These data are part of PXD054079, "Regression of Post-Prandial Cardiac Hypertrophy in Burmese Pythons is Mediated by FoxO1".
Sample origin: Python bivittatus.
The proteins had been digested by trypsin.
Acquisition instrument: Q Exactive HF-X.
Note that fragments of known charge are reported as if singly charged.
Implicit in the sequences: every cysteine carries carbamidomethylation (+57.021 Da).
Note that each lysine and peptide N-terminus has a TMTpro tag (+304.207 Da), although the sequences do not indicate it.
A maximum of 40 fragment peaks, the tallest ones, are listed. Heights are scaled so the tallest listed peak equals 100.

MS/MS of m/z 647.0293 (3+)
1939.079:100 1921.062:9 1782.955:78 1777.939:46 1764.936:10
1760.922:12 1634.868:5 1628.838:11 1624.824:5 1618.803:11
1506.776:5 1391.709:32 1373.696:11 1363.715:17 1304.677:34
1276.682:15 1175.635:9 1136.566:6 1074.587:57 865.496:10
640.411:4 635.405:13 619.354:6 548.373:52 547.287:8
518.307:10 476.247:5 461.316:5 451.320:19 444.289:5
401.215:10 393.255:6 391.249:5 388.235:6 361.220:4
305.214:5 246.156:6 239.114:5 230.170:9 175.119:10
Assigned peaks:
parent+: 1939.079
b7+: 1074.587
y2+: 548.373
b9+: 1304.677
b10+: 1391.709
y1+: 451.320
y10-H2O+: 1363.715
a9+: 1276.682
y3+: 635.405
b10-H2O+: 1373.696
y5+: 865.496
b8+: 1175.635
whole tag: 305.214
b1+: 461.316
b3-NH3+: 640.411
First choice: RPVNTSN(deam)TESPK
Match probability: 85%
Alternatives: RPVN(deam)TSNTESPK 10%
PTMs: deamidation on N7 | Chemical formula: C70[13C]14H141N19[15N]4O28 | Precursor error: -0.4 ppm | Explained intensity: 57% | Backbone bonds with an ion: 6 of 11 | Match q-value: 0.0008 | Species: Python bivittatus | Residues whose order the peaks leave open: P2-N7